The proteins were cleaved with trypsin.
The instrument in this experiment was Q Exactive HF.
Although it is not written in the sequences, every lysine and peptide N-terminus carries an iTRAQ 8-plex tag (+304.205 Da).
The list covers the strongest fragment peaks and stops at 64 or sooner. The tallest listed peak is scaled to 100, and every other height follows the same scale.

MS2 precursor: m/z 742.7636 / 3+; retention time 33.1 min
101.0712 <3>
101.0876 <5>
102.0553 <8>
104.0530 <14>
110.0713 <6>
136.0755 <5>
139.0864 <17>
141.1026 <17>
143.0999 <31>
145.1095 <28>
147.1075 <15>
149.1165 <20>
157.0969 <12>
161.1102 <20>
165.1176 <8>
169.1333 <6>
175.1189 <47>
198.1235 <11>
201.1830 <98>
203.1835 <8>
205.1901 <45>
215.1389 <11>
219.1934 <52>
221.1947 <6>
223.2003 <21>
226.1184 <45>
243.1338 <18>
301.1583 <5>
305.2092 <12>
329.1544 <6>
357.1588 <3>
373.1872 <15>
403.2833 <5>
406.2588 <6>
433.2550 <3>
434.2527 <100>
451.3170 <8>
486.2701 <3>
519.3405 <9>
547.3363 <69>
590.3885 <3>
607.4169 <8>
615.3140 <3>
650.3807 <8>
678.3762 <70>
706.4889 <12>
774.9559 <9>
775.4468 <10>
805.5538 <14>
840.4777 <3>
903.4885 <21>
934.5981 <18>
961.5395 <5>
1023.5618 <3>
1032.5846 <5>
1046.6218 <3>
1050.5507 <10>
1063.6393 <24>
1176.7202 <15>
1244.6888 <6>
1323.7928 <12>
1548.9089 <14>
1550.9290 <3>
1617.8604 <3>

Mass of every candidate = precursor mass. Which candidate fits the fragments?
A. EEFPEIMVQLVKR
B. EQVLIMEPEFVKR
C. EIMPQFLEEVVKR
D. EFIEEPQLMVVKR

EIMPQFLEEVVKR (C).

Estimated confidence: high
Ions assigned:
Imm-Q	101.07
Imm-E	102.06
Imm-M	104.05
y1	175.12
internal-PQ-CO	198.12
internal-LE-CO	215.14
internal-PQ	226.12
internal-LE	243.13
internal-MPQ	357.16
internal-PQF	373.19
y4++	403.28
a1	406.26
b1	434.25
internal-PQFL	486.27
a2	519.34
b2	547.34
y2-NH3	590.39
y2	607.42
internal-PQFLE	615.31
a3	650.38
b3	678.38
y3	706.49
y10++	774.96
y4	805.55
y11++	840.48
b5	903.49
y5	934.60
y6-NH3	1046.62
b6	1050.55
y6	1063.64
y7	1176.72
y8	1323.79
y10	1548.91